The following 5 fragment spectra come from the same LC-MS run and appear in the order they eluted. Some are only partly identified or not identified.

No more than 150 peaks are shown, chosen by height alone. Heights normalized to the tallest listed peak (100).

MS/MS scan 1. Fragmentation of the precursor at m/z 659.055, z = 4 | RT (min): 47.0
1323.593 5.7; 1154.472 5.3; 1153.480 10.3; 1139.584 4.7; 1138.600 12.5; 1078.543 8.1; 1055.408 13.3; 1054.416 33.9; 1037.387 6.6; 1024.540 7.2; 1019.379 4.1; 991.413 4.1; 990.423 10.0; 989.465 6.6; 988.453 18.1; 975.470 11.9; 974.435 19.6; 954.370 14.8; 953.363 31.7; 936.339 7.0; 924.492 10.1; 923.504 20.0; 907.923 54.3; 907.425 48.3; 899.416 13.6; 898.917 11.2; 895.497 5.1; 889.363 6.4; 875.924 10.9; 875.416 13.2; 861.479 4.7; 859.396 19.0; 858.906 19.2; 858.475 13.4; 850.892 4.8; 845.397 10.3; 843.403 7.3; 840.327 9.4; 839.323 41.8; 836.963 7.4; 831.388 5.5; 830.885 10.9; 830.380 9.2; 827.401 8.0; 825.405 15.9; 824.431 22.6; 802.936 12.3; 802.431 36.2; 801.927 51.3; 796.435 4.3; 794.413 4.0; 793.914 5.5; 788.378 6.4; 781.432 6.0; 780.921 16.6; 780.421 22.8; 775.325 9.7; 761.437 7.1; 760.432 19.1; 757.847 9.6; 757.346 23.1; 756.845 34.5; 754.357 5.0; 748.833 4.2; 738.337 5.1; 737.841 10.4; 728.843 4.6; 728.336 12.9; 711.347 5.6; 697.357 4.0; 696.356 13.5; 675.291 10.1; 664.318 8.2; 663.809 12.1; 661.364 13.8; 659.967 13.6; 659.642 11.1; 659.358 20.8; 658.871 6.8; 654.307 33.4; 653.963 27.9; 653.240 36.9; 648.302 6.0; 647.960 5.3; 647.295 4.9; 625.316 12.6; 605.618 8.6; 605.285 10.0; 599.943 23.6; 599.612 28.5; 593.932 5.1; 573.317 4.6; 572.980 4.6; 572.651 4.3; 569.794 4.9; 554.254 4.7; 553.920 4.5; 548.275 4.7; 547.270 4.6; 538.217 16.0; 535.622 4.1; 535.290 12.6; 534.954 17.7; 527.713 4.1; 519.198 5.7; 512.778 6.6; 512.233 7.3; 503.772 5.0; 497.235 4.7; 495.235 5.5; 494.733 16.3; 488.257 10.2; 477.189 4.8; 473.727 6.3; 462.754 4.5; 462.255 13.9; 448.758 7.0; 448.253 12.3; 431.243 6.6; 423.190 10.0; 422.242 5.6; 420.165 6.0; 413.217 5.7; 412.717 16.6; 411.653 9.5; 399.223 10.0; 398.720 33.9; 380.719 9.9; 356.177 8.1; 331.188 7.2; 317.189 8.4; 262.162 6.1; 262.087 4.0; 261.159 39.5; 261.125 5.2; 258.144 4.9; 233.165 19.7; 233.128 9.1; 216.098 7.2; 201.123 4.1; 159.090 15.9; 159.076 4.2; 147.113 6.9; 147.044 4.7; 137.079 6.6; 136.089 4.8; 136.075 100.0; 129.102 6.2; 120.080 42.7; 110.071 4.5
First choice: TC[Carbamidomethyl]LHYLGEFGED[Dehydrated]QIYEAHQQGR
Estimated probability: 80%
Could also be: none
Peak labels: 110.071 = H immonium, 120.080 = F immonium, 136.075 = Y immonium, 137.079 = Y immonium isotope, 262.087 = b2, 488.257 = y4, 494.733 = y8 2+, 495.235 = y8 2+ isotope, 512.233 = b4, 553.920 = y14 3+, 554.254 = y14 3+ isotope, 625.316 = y5, 647.295 = a5, 663.809 = y11 2+, 675.291 = b5, 696.356 = y6, 697.357 = y6 isotope, 728.336 = y12 2+, 728.843 = y12 2+ isotope, 756.845 = y13 2+, 757.346 = y13 2+ isotope, 757.847 = y13 2+ 2nd isotope, 788.378 = b6, 825.405 = y7, 830.380 = y14 2+, 830.885 = y14 2+ isotope, 831.388 = y14 2+ 2nd isotope, 845.397 = b7, 974.435 = b8, 988.453 = y8

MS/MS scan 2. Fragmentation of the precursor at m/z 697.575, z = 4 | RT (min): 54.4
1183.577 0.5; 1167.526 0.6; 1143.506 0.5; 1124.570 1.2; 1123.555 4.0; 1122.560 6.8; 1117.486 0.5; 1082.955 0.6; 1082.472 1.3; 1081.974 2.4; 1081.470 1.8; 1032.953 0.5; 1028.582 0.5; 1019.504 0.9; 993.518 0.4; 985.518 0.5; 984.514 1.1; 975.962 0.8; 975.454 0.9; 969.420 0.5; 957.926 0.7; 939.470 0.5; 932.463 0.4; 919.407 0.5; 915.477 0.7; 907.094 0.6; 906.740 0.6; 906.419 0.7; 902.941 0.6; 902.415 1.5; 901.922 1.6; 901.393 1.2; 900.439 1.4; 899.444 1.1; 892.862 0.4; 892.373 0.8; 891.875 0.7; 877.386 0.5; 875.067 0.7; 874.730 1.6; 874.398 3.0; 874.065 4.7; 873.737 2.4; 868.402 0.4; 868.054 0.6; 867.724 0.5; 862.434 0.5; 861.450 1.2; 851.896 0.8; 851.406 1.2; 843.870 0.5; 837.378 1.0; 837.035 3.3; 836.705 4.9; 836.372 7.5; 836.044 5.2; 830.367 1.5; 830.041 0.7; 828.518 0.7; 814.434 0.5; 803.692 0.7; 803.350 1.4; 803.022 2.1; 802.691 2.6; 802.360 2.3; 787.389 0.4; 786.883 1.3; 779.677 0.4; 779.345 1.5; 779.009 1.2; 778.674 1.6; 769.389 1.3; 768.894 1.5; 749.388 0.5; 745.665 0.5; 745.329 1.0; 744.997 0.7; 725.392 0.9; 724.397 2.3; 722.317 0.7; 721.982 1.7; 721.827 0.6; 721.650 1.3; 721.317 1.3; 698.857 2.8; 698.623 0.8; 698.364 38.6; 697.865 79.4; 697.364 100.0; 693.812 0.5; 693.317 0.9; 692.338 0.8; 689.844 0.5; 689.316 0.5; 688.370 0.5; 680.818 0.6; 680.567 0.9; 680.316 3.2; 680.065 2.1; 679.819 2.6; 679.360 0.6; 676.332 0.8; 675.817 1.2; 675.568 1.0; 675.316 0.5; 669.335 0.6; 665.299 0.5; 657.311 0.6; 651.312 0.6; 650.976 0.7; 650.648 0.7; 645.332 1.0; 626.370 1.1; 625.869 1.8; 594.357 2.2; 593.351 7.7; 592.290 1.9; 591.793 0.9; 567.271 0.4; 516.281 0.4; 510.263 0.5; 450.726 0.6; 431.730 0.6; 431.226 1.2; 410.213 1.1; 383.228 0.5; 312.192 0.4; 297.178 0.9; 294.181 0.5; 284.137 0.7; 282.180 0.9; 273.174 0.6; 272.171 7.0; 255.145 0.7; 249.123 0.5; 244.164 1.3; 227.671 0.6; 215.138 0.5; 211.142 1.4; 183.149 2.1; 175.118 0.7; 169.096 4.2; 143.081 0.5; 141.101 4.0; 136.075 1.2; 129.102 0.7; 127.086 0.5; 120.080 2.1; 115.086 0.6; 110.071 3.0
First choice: no peptide assigned

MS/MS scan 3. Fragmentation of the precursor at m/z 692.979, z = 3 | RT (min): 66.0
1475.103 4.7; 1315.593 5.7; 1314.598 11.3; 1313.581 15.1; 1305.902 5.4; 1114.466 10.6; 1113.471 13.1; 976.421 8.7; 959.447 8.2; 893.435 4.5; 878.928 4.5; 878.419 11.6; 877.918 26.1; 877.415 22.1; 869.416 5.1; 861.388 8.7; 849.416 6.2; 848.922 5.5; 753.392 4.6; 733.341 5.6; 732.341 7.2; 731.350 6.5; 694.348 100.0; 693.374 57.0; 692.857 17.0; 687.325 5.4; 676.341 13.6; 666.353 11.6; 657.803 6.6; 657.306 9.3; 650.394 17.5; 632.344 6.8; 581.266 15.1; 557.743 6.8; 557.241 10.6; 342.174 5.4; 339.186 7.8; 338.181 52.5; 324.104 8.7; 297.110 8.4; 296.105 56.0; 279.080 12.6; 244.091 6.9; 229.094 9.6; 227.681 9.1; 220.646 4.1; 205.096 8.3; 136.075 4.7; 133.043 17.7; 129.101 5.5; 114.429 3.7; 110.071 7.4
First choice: C[Carbamidomethyl]YGGNLVSIHDFNFN[Deamidated]YR
Estimated probability: 85%
Could also be: none
Peak labels: 110.071 = H immonium, 133.043 = a1, 136.075 = Y immonium, 229.094 = int GGN, 296.105 = a2, 297.110 = a2 isotope, 324.104 = b2, 338.181 = y2, 339.186 = y2 isotope, 342.174 = int GGNL, 557.241 = y8 2+, 557.743 = y8 2+ isotope, 657.306 = y10 2+, 657.803 = y10 2+ isotope, 848.922 = y14 2+, 849.416 = y14 2+ isotope, 861.388 = y6, 877.415 = y15 2+, 877.918 = y15 2+ isotope, 878.419 = y15 2+ 2nd isotope, 878.928 = y15 2+ 3rd isotope, 976.421 = y7, 1113.471 = y8, 1114.466 = y8 isotope, 1313.581 = y10

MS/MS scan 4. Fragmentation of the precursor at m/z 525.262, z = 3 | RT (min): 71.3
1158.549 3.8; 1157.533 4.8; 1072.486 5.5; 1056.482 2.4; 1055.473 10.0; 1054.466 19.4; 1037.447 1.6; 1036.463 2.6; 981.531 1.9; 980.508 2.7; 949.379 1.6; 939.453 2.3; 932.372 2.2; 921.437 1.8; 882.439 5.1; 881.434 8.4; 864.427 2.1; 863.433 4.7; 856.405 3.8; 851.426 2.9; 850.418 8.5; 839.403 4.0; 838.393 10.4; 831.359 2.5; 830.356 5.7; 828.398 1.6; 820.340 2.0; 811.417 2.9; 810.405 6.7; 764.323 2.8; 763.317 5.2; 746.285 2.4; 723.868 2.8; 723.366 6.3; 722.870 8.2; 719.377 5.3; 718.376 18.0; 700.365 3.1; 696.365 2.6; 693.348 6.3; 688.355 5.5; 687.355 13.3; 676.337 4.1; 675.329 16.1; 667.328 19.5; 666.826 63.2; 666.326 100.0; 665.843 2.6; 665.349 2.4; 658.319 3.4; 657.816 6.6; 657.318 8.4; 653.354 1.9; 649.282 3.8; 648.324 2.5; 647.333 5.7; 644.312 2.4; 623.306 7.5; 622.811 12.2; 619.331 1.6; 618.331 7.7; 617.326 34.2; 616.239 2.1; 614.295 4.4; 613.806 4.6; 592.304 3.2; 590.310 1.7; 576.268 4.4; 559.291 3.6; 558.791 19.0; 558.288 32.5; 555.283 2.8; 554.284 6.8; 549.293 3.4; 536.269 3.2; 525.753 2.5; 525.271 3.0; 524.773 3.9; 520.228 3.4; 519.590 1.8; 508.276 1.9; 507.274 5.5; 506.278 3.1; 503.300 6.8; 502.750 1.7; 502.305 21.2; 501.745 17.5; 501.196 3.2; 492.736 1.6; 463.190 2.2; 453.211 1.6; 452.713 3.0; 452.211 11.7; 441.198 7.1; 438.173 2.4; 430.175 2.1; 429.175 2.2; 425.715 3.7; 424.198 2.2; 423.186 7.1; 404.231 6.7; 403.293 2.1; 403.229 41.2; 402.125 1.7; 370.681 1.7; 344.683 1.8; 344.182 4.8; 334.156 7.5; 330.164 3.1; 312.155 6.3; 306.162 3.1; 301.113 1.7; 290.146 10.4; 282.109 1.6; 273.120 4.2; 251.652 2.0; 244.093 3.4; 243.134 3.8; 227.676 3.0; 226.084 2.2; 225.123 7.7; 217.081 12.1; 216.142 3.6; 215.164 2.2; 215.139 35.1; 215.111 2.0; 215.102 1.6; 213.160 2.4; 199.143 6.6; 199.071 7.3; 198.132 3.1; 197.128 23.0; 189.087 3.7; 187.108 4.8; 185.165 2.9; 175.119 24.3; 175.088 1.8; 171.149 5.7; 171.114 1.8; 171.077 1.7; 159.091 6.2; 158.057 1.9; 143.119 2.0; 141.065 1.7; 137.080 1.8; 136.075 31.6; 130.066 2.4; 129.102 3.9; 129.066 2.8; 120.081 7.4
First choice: ELSELVYTDVLDR plus a sodium ion in place of a proton (+21.982 Da), site not determined
Estimated probability: 90%
Could also be: none
Peak labels: 136.075 = Y immonium, 137.080 = Y immonium isotope, 175.119 = y1, 185.165 = int LV-CO, 187.108 = int DV-CO, 189.087 = int TD-CO, 199.071 = int TD-H2O, 213.160 = int LV, 215.102 = int DV, 215.139 = a2, 216.142 = a2 isotope, 217.081 = int TD, 225.123 = b2-H2O, 243.134 = b2, 251.652 = y4 2+, 273.120 = y2-NH3, 290.146 = y2, 312.155 = b3-H2O, 330.164 = b3, 403.229 = y3, 404.231 = y3 isotope, 502.305 = y4, 519.590 = parent-NH3 3+, 576.268 = b5-H2O, 613.806 = y10-H2O 2+, 614.295 = y10-NH3 2+, 617.326 = y5, 618.331 = y5 isotope, 619.331 = y5 2nd isotope, 622.811 = y10 2+, 657.318 = y11-H2O 2+, 657.816 = y11-H2O 2+ isotope, 658.319 = y11-H2O 2+ 2nd isotope, 665.349 = a6, 666.326 = y11 2+, 666.826 = y11 2+ isotope, 667.328 = y11 2+ 2nd isotope, 675.329 = b6-H2O, 676.337 = b6-H2O isotope, 693.348 = b6, 700.365 = y6-H2O, 718.376 = y6, 719.377 = y6 isotope, 722.870 = y12 2+, 723.366 = y12 2+ isotope, 723.868 = y12 2+ 2nd isotope, 838.393 = b7-H2O, 839.403 = b7-H2O isotope, 856.405 = b7, 863.433 = y7-H2O, 881.434 = y7, 882.439 = y7 isotope, 939.453 = b8-H2O, 980.508 = y8, 1054.466 = b9-H2O, 1055.473 = b9-H2O isotope, 1056.482 = b9-H2O 2nd isotope, 1072.486 = b9

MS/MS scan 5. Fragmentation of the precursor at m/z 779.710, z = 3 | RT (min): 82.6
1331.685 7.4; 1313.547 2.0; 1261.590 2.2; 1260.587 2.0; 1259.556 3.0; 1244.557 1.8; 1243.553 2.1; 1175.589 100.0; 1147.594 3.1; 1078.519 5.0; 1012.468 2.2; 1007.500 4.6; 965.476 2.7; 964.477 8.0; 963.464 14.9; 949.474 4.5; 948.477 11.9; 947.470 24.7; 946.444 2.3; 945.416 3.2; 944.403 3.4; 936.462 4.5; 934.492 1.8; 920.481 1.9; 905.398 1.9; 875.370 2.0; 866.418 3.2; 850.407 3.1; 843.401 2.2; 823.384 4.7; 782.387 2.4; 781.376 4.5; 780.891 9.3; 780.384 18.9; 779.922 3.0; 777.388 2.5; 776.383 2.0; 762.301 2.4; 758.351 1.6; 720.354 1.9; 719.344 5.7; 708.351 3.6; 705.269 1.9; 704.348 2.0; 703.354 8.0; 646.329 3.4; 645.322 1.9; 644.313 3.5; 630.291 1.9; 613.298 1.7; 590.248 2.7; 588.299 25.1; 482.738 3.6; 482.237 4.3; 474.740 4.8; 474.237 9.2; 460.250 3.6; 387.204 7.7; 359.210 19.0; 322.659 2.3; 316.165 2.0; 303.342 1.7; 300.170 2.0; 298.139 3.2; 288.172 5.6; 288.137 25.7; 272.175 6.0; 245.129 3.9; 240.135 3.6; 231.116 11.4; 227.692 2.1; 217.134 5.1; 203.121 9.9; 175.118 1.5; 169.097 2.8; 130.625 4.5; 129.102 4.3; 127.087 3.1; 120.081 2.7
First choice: WLP[Oxidation]AEYEDGLSLPFGWTPSR
Estimated probability: 40%
Could also be: W[Oxidation]LPAEYEDGLSLPFGWTPSR (30%)
These differ only in where the modification sits.
Peak labels, assuming the first: 120.081 = F immonium, 175.118 = y1, 245.129 = y2-NH3, 272.175 = a2, 300.170 = b2, 359.210 = y3, 460.250 = y4, 474.237 = y8 2+, 474.740 = y8 2+ isotope, 613.298 = b5, 646.329 = y5, 703.354 = y6, 708.351 = y13-NH3 2+, 758.351 = b6-H2O, 781.376 = y14 2+, 850.407 = y7, 905.398 = b7, 947.470 = y8, 948.477 = y8 isotope, 949.474 = y8 2nd isotope, 1147.594 = y10, 1259.556 = b11-H2O

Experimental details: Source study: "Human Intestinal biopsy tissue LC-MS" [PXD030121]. The sample was taken from Homo sapiens. Biopsy ground in liquid nitrogen, TCA/acetone precipitation, urea solubilisation, reduction/alkylation, trypsin digestion; EASY-nLC 1200 nanoflow LC, Orbitrap Exploris 480, label-free. The peptides result from digestion with trypsin. Recorded with HCD fragmentation (instrument: Orbitrap Exploris 480).